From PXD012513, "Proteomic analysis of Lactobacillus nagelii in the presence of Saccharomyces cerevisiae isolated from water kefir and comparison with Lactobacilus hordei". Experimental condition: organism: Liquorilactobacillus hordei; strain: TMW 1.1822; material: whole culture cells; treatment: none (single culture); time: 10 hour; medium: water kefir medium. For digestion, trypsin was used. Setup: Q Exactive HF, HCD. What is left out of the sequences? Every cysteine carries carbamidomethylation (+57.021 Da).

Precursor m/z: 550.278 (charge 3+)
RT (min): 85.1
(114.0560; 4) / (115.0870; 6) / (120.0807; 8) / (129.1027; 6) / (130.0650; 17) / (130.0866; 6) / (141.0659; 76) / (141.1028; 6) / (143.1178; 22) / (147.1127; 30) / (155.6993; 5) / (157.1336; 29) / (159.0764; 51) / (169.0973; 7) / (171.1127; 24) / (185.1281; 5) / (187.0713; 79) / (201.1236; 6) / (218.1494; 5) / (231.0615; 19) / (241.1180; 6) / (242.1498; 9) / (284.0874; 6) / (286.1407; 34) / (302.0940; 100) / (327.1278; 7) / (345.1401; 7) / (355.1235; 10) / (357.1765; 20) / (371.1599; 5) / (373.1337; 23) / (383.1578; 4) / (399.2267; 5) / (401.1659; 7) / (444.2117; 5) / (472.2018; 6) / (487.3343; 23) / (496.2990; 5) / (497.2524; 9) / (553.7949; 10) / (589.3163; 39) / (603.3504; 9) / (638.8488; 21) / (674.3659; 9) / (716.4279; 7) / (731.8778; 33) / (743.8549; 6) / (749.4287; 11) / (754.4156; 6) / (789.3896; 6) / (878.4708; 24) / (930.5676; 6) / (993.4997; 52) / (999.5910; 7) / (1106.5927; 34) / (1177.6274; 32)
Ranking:
1. ADDAVAIDEFDRLAK - 0.99
Backbone bonds with an ion: 12 of 14
Protein match: Small ribosomal subunit protein bS6 (rpsF, A0A3Q8C882)
Species: Liquorilactobacillus hordei
Precursor neutral mass: 1647.812 Da
Residues the ladder does not order: F10-D11, R12-L13
Assignments: imm(F) at 120.0807; y1-18 at 129.1027; y1-17 at 130.0866; int(AV-28) at 143.1178; y1 at 147.1127; int(AI-28) at 157.1336; a2 at 159.0764; int(AV) at 171.1127; int(AI) at 185.1281; b2 at 187.0713; y2-17 at 201.1236; y2 at 218.1494; int(DD) at 231.0615; int(AVA) at 242.1498; b3-18 at 284.0874; int(DAV) at 286.1407; b3 at 302.0940; a4 at 345.1401; b4-18 at 355.1235; int(DAVA) at 357.1765; b4 at 373.1337; int(DDAV) at 401.1659; a5 at 444.2117; b5 at 472.2018; y4 at 487.3343; y8^2 at 497.2524; y9^2 at 553.7949; y10^2 at 589.3163; y11^2 at 638.8488; y12^2 at 674.3659; y13^2 at 731.8778; y6 at 749.4287; y14^2 at 789.3896; y7 at 878.4708; y8 at 993.4997; y9 at 1106.5927; y10 at 1177.6274